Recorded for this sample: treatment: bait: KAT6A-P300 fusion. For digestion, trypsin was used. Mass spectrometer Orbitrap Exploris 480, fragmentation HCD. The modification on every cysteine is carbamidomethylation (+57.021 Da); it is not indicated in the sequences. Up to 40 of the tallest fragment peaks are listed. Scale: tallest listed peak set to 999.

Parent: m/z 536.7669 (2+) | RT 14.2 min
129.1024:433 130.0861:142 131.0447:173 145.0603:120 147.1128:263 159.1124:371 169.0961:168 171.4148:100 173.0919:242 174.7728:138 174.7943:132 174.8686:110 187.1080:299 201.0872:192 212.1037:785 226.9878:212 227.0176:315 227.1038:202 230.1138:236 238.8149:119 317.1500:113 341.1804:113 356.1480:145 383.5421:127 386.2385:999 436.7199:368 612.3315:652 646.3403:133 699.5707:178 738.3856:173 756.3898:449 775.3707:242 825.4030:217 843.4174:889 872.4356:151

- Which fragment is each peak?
  m/z 147.1128: y1 +K
m/z 386.2385: y4 +PAA
m/z 612.3315: y6 +PE
m/z 756.3898: y8 +GS
m/z 843.4174: y9 +S
m/z 131.0447: b1 +[Carbamyl]-S
m/z 230.1138: b2 +V
m/z 317.1500: b3 +S
m/z 129.1024: y1-H2O
m/z 130.0861: y1-NH3
m/z 341.1804: y7-H2O++
m/z 738.3856: y8-H2O
m/z 825.4030: y9-H2O
m/z 212.1037: b2-H2O
m/z 145.0603: SG internal
m/z 159.1124: VS-CO internal
m/z 169.0961: PA internal
m/z 187.1080: VS internal
m/z 227.1038: PE internal

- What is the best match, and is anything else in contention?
  [Carbamyl]-SVSGSPEPAAK (probable)

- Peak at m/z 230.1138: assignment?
  m/z 230.1138 = b2; the first 2 residues (SV), charge 1+.

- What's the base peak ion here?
  m/z 386.2385 represents y4, namely the last 4 residues (PAAK), charge 1+.

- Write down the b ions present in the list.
  b1, b2 and b3.

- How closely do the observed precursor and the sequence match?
  Theoretical m/z = 536.7671, thus error = -0.4 ppm.